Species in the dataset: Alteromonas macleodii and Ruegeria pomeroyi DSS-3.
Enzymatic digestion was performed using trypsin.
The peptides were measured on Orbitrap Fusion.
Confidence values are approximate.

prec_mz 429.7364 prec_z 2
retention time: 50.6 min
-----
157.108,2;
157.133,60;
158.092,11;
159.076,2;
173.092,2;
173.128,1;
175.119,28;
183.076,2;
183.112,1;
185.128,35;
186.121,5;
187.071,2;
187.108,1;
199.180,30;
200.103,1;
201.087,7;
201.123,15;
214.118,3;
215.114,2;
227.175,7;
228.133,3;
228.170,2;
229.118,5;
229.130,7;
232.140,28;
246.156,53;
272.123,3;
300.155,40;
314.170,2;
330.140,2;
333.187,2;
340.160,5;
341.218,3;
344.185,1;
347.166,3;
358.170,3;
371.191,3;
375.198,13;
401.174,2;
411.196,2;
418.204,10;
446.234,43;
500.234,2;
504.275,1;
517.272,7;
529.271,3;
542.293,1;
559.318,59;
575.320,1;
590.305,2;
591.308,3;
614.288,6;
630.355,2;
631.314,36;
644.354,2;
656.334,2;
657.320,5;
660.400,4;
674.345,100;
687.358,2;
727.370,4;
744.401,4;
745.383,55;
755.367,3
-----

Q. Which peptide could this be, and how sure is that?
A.
1. LADLAEAR | 99%

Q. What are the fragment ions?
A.
- y1 +R, 175.119
- y2 +A, 246.156
- y3 +E, 375.198
- y4 +A, 446.234
- y5 +L, 559.318
- y6 +D, 674.345
- y7 +A, 745.383
- b2 +LA, 185.128
- b3 +D, 300.155
- y1-H2O, 157.108
- y1-NH3, 158.092
- y2-NH3, 229.130
- y3-NH3, 358.170
- y5-NH3, 542.293
- y6-H2O, 656.334
- y6-NH3, 657.320
- y7-H2O, 727.370
- a2, 157.133
- int. AD-CO, 159.076
- int. AE-CO, 173.092
- int. AE-H2O, 183.076
- int. AD, 187.071
- int. AE, 201.087
- int. DL-CO, 201.123
- int. DL, 229.118
- int. AEA, 272.123
- int. LAE, 314.170
- int. ADLA, 371.191
Probable second peptide in the scan: LINVADGR/2 at m/z 429.25, with b2 227.175, y2 232.140, b3 341.218, y3 347.166, y4 418.204, y5 517.272, y6 631.314, y7 744.401